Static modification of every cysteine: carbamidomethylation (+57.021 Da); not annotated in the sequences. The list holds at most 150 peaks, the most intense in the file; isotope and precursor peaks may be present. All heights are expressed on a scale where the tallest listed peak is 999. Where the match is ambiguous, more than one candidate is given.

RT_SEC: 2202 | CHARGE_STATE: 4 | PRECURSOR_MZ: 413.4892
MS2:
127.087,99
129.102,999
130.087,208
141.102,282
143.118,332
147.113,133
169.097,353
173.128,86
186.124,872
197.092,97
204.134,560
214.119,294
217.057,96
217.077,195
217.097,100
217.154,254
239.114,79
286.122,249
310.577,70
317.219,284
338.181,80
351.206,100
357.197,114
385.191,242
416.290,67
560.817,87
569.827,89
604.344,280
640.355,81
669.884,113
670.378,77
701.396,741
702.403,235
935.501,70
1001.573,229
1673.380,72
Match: VNVSLHTAKPGMVIGK
Conf.: 0.99
Could also be: none
Formula: C73H127N21O20S
Calculated mass: 1649.9287 Da
Precursor mass error: -0.6 ppm
Bond coverage: 10 of 15
Observed mass: 1649.928 Da
Ion assignments: y1-18 at 129.102, a2 at 186.124, y7 at 701.396, y2 at 204.134, b2 at 214.119, y3 at 317.219, y6 at 604.344, internal PGM at 286.122, internal PGMV at 385.191, y7 iso1 at 702.403, y10 at 1001.573, y1-17 at 130.087, y1 at 147.113, y13^2 at 669.884, y7^2 at 351.206, b2-17 at 197.092, y11^2 at 569.827, y11-18^2 at 560.817, internal SLH at 338.181, internal HT at 239.114, y4 at 416.290

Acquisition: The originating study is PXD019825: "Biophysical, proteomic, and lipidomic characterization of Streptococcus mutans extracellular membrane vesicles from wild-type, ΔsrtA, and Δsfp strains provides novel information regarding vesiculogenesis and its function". Species: Streptococcus mutans serotype C. Experimental condition: material: cytoplasmic membrane; medium: Terleckyj defined medium; genotype: sfp deletion. Enzymatic digestion was performed using trypsin. MS instrument: Q Exactive HF.